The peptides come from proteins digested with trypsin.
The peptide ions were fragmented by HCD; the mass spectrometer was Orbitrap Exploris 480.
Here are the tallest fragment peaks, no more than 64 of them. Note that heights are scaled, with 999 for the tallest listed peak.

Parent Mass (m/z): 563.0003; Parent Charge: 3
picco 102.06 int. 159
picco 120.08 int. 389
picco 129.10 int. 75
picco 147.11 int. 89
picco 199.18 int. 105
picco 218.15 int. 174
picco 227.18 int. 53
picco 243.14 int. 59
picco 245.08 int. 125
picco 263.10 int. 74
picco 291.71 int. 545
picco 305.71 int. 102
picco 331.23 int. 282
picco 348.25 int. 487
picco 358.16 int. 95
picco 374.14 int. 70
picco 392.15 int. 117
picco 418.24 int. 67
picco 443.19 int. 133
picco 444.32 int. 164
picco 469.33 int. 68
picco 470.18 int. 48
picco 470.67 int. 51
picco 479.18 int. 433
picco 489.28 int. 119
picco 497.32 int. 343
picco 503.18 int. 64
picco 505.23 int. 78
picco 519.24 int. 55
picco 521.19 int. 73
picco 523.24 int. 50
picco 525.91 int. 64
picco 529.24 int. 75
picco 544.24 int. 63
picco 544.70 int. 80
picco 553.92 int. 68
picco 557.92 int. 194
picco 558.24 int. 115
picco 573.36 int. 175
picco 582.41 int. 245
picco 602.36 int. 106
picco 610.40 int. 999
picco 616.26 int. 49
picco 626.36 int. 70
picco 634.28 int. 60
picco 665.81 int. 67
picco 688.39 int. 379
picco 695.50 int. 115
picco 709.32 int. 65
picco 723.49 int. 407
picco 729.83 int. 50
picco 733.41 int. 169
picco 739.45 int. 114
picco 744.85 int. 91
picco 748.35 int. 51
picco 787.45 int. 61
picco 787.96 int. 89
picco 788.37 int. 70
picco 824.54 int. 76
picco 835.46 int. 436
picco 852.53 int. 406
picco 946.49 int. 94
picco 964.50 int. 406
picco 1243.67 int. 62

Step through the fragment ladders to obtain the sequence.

With a charge of 3+, the precursor at m/z 563.0003 amounts to 1685.979 Da as a neutral molecule.

Take water plus a proton (19.018) as the start and read the y series from the C-terminus:
y1 147.11: +128.09 = K
y2 218.15: +71.04 = A
y3 331.23: +113.08 = L/I
y4 444.32: +113.09 = L/I
y5 573.36: +129.04 = E
y6 688.39: +115.03 = D
y7 835.46: +147.07 = F
y8 964.50: +129.04 = E
Remainder from the last y ion to MH+: 722.49 = a stretch that the mass alone does not identify

b ladder, read from the N-terminal end, beginning with a proton (1.007):
b2 227.18: +226.17 = a gap consistent with L/I + L/I
b4 497.32: +270.14 = tentatively N + R, order unknown
b5 610.40: +113.08 = L/I
b6 723.49: +113.09 = L/I
b7 852.53: +129.04 = E
b? 1243.67: +391.14 = a stretch that the mass alone does not identify

These singly charged ions give only part of the sequence: (226.17 Da)(270.14 Da)LLEFDELLAK. I and L are not distinguished.

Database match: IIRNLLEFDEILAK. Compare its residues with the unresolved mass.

- II: calculated 226.168, observed 226.17
- RN: calculated 270.144, observed 270.14
Peptide mass: 1685.972 Da (calculated).

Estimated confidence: 0.99
Interpreted peaks: y1 = 147.11, y2 = 218.15, y3 = 331.23, y4 = 444.32, y5 = 573.36, y6 = 688.39, y7 = 835.46, y7 2+ = 418.24, y8 = 964.50, y13 2+ = 787.45, b2 = 227.18, b4 = 497.32, b5 = 610.40, b5 2+ = 305.71, b6 = 723.49, b7 = 852.53, b10 = 1243.67, y1-H2O = 129.10, y8-H2O = 946.49, a2 = 199.18, a4 = 469.33, a5 = 582.41, int. LE = 243.14, int. DE = 245.08, int. FD = 263.10, int. DEI = 358.16, int. EFD-H2O = 374.14, int. EFD = 392.15, int. LEFD = 505.23, int. EFDE = 521.19, imm E = 102.06, imm F = 120.08, y13 2+ isotope = 787.96